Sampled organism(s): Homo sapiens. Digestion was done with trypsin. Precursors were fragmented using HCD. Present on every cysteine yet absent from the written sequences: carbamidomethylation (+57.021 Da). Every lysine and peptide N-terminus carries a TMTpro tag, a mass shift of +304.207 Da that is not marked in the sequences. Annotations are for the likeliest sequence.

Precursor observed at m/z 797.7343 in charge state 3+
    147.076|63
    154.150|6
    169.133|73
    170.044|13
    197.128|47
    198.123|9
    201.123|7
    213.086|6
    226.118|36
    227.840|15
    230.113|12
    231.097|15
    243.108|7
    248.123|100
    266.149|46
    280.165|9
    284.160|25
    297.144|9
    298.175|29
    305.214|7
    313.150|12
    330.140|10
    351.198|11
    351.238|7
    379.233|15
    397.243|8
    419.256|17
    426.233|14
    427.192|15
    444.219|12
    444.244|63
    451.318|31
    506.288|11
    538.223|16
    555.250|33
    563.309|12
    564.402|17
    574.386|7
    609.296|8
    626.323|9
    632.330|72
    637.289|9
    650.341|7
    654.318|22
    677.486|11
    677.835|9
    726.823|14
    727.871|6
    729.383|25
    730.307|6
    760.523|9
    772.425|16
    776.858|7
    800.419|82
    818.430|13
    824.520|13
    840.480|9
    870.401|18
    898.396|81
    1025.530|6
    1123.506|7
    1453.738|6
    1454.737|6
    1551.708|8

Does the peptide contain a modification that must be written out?
Yes. Modification(s): phosphorylation on S4.

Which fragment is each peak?
ion	m/z
y1	147.076
y2	248.123
y4	444.244
y8	840.480
b1	419.256
b2	506.288
b3	563.309
b4	730.307
b6	898.396
b8	1123.506
b12	1551.708
y2-H2O	230.113
y2-NH3	231.097
y4-H2O	426.233
b4-H3PO4	632.330
b5-H3PO4	729.383
b6-H3PO4	800.419
b8-H3PO4	1025.530
b12-H3PO4	1453.738
a6	870.401
VP-CO internal	169.133
VP internal	197.128
PQ-CO internal	198.123
SL internal	201.123
PQ internal	226.118
NQ internal	243.108
PAP internal	266.149
SLP-H2O internal	280.165
PVS internal	284.160
SLP internal	298.175
PQS internal	313.150
QSN internal	330.140
PVSL internal	397.243
PQSN internal	427.192
PQSNQ internal	555.250
PQSNQV internal	654.318
tag ion	305.214
b12-H3PO4 M+1	1454.737

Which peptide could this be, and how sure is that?
NSGS(+79.97)PAPQSNQVPVSLPVTQ
ID confidence: 0.99
Could also be: none in contention

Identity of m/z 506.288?
The ion at m/z 506.288 is b2, corresponding to the first 2 residues (NS), charge 1+.